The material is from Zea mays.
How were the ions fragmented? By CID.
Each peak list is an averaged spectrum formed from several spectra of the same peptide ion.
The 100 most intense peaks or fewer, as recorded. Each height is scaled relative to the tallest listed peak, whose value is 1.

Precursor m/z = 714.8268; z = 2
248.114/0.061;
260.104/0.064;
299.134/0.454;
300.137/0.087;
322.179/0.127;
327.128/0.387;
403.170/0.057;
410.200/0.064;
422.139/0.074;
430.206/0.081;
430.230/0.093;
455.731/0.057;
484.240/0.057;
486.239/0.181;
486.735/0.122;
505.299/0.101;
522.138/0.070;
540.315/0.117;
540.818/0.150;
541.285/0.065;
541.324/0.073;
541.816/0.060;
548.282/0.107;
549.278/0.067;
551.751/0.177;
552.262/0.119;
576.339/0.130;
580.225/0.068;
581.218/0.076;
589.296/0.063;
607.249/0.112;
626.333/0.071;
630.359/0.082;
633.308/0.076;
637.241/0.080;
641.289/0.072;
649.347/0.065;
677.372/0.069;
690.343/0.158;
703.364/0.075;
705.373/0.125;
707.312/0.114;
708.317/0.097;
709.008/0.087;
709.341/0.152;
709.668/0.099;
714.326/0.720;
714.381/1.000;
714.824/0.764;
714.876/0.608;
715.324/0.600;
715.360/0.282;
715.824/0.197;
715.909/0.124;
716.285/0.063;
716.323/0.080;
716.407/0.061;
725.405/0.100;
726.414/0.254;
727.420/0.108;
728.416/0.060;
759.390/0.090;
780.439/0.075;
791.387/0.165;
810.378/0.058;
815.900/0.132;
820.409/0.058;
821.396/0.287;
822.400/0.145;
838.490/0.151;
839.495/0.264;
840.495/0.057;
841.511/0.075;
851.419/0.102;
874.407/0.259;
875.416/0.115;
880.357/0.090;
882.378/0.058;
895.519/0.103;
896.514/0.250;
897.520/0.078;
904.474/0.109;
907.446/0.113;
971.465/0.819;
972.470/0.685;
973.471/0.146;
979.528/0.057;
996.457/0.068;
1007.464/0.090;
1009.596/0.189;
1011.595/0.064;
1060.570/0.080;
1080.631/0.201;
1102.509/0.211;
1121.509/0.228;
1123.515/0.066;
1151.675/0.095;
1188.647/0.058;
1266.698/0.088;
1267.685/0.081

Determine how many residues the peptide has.
Residue count: 11.

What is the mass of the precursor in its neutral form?
1427.639 Da, where the mass equals 2 times (m/z − 1.00728).

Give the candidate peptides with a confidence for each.
YYMPDEELVNR (confident, 99%)

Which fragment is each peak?
971.47: y8, 714.82: prec^2+, 972.47: y8 isotope, 715.32: prec^2+ isotope, 299.13: a2, 327.13: b2, 874.41: y7, 1102.51: y9, 715.82: prec^2+ 2nd isotope, 486.24: y8^2+, 551.75: y9^2+, 973.47: y8 2nd isotope, 486.74: y8^2+ isotope, 552.26: y9^2+ isotope, 875.42: y7 isotope, 759.39: y6, 300.14: a2 isotope, 630.36: y5, 716.32: prec^2+ 3rd isotope